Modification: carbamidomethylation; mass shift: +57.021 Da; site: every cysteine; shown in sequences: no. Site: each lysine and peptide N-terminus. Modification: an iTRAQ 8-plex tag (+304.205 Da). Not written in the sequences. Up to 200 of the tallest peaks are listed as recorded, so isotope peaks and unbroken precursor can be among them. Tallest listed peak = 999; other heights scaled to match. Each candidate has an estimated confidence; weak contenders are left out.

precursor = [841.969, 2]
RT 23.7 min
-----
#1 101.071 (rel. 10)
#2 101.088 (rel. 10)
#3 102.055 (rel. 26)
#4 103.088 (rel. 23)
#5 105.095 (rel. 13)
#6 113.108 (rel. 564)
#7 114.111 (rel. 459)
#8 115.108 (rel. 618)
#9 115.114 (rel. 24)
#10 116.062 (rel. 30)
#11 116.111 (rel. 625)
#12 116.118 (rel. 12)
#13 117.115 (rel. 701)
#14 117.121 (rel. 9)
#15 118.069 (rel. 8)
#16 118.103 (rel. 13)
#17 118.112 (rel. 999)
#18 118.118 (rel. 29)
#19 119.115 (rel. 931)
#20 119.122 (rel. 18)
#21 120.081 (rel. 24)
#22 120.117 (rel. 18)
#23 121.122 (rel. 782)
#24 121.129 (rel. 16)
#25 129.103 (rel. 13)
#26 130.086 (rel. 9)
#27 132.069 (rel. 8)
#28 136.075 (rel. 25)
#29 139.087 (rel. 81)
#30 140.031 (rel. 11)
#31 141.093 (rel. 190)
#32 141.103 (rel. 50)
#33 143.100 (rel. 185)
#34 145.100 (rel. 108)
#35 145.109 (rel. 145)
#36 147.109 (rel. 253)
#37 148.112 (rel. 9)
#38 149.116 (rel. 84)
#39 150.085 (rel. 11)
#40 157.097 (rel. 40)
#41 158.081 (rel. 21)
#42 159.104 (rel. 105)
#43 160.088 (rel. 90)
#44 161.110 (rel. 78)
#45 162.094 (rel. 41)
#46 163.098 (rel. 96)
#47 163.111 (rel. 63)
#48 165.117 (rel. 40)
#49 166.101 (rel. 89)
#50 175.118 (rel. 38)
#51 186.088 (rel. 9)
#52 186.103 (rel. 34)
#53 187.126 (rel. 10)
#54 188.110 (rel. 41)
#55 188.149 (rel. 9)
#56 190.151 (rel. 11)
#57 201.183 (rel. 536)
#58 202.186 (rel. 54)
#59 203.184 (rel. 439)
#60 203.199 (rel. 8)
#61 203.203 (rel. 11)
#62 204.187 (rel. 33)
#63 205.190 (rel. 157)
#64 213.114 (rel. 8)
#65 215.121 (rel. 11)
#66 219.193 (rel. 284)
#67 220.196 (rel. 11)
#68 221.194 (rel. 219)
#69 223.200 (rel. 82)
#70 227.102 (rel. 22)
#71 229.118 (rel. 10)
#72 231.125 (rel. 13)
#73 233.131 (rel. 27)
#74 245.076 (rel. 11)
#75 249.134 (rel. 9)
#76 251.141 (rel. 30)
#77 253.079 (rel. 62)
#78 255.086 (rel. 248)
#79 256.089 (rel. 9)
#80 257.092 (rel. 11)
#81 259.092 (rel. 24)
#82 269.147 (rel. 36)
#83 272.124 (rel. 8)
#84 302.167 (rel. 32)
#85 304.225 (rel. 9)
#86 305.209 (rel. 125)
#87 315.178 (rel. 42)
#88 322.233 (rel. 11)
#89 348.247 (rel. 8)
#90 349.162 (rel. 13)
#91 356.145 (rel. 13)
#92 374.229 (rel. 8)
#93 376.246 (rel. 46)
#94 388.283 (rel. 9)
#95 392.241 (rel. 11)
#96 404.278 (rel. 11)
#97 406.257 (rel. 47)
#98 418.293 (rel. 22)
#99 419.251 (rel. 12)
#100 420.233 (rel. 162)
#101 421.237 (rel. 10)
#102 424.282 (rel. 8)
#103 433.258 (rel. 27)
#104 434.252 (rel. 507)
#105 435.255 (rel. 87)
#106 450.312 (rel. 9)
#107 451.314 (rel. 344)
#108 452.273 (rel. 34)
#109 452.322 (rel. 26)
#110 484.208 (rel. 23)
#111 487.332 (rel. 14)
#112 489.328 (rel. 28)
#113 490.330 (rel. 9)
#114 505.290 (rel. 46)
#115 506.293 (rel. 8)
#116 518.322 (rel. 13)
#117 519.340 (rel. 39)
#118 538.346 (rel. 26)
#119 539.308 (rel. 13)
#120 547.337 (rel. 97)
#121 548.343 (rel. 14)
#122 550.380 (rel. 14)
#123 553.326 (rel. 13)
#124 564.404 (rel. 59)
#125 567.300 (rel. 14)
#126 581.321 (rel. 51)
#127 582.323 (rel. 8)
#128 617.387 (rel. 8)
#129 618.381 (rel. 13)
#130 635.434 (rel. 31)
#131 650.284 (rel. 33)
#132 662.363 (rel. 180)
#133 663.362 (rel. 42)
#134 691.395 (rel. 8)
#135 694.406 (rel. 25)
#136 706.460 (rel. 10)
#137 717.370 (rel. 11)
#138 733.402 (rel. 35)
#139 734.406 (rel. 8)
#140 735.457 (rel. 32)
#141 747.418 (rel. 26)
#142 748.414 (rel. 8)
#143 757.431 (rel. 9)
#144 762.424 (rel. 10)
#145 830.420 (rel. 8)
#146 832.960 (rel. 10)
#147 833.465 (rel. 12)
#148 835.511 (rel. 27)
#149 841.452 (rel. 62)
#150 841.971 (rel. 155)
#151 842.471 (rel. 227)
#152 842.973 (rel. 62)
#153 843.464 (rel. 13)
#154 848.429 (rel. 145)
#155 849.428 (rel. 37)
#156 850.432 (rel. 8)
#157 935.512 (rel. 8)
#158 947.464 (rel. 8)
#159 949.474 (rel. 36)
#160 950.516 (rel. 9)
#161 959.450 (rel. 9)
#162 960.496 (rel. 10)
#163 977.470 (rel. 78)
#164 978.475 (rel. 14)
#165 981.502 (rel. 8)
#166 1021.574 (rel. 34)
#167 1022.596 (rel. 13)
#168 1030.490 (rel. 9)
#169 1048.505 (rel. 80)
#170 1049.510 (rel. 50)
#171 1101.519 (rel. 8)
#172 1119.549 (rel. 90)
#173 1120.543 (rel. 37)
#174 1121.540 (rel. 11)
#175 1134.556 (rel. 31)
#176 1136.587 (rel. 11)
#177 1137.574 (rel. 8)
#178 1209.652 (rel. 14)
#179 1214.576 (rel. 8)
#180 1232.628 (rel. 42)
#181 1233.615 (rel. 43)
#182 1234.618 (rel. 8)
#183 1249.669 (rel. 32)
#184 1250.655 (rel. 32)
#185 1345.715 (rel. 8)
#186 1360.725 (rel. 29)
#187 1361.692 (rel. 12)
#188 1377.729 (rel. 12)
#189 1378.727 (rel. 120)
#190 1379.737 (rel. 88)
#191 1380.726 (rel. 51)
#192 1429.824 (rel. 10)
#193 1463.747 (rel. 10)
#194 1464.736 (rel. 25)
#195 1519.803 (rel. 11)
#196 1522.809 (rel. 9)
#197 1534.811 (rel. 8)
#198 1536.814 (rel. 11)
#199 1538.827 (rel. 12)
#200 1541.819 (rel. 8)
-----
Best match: ELDADEAALK
Reliability: 99%
Mods: only the fixed ones
Calculated monoisotopic mass: 1681.9348 Da
Bonds covered: 9 of 9
Source protein: DUF3318 domain-containing protein (MAE_00880, B0JFM3)
Species: Microcystis aeruginosa
Measured neutral mass: 1681.923 Da
Order not fixed by the main ion series: none
Peak identities: 102.055 (immonium E), 113.108 (reporter), 114.111 (reporter), 115.108 (reporter), 115.114 (reporter), 116.111 (reporter), 116.118 (reporter), 117.115 (reporter), 117.121 (reporter), 118.103 (reporter), 118.112 (reporter), 118.118 (reporter), 119.115 (reporter), 119.122 (reporter), 120.117 (reporter), 121.122 (reporter), 272.124 (internal EAA), 305.209 (intact tag), 406.257 (a1), 434.252 (b1), 435.255 (b1 isotope), 451.314 (y1), 452.322 (y1 isotope), 519.340 (a2), 547.337 (b2), 548.343 (b2 isotope), 564.404 (y2), 635.434 (y3), 662.363 (b3), 663.362 (b3 isotope), 706.460 (y4), 733.402 (b4), 734.406 (b4 isotope), 830.420 (b5-H2O), 832.960 (precursor-H2O++), 833.465 (precursor-NH3++), 835.511 (y5), 841.971 (precursor++), 842.471 (precursor++ isotope), 842.973 (precursor++ 2nd isotope), 848.429 (b5), 849.428 (b5 isotope), 850.432 (b5 2nd isotope), 949.474 (a6), 959.450 (b6-H2O), 977.470 (b6), 978.475 (b6 isotope), 1021.574 (y7), 1030.490 (b7-H2O), 1048.505 (b7), 1049.510 (b7 isotope), 1101.519 (b8-H2O), 1119.549 (b8), 1120.543 (b8 isotope), 1121.540 (b8 2nd isotope), 1136.587 (y8), 1232.628 (b9), 1249.669 (y9)

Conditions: organism=Microcystis aeruginosa. Protein digestion was performed with trypsin. The fragmentation method was HCD, and the measurements were made on Q Exactive HF.